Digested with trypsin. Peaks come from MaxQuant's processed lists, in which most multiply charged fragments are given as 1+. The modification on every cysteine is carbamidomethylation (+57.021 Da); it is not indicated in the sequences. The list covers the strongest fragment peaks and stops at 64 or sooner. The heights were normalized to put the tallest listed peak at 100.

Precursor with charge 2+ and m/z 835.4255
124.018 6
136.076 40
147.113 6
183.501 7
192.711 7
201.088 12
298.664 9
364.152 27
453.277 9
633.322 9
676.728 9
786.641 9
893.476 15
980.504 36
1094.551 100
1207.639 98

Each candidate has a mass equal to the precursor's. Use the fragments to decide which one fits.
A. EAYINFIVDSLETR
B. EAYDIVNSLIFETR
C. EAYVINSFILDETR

Option C.

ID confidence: confident, 99%
Annotation: 136.076 = Imm-Y | 201.088 = b2 | 364.152 = b3 | 633.322 = y5 | 893.476 = y7 | 980.504 = y8 | 1094.551 = y9 | 1207.639 = y10